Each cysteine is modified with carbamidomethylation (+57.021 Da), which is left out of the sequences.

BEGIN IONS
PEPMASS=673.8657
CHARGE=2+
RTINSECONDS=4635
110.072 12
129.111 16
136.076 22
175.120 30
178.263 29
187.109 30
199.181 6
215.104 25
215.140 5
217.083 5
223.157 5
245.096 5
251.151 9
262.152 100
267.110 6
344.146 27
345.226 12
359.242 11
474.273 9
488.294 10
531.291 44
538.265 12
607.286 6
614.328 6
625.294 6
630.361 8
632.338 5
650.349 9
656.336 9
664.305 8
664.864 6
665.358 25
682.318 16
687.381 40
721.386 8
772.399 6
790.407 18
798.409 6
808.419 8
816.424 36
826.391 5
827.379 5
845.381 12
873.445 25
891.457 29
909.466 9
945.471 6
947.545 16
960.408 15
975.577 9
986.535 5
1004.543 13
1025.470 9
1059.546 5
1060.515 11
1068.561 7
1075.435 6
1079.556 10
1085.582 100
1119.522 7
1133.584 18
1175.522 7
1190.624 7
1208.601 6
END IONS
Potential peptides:
1. RVLSGMLAAADSR	90%
Mods: none
Formula: C55H99N19O18S
Precursor mass error: +2.4 ppm
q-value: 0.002
Protein: Galactosyltransferase protein (pssJ, Q2K5A4)
Species: Rhizobium etli
Measured neutral mass: 1345.717 Da
Peak identities: 175.120 = y1 | 262.152 = y2 | 664.864 = p-H2O++ | 665.358 = p-NH3++ | 1068.561 = b11-NH3 | 1085.582 = b11 | 1190.624 = y12

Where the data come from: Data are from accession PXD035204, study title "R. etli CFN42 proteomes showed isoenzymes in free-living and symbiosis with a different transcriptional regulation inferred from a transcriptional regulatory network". The specimen is from Rhizobium etli CFN 42. Sample conditions: strain: CFN42; material: bacteroids from root nodules; setting: symbiosis with Phaseolus vulgaris; time: 18 days post-inoculation. Peptides were generated by digestion with trypsin. The fragmentation method was HCD, and the measurements were made on LTQ.